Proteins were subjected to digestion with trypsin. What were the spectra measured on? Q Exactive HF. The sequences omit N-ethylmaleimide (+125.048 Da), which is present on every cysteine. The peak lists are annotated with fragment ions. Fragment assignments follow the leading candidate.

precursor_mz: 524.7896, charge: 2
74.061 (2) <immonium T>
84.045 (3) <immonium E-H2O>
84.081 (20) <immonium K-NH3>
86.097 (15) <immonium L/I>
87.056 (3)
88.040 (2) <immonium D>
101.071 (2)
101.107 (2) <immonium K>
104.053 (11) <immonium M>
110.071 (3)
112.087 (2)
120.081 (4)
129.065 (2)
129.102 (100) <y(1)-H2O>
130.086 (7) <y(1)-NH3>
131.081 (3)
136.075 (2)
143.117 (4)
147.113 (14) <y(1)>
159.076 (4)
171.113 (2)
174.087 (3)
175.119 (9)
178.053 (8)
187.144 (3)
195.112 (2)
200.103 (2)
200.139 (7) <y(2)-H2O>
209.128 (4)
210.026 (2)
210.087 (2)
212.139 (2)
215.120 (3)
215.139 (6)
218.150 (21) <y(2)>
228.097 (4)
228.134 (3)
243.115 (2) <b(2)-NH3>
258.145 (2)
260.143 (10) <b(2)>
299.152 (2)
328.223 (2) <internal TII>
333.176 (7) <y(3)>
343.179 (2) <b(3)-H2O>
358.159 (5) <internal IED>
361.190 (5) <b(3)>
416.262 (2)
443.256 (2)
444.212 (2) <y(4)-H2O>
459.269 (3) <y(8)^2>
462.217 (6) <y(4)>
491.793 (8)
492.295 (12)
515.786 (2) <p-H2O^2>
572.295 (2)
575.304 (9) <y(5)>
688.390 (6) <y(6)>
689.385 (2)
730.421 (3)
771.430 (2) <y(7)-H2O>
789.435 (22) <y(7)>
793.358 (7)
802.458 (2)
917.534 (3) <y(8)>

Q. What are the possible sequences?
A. MKTIIEDAK, 99%

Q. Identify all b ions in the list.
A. b2 and b3.

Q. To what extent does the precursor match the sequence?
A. The calculated m/z equals 524.7890; accordingly, the error equals +1.2 ppm.

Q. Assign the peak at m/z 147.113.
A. The ion y(1) accounts for m/z 147.113: the last residue (K), charge 1+.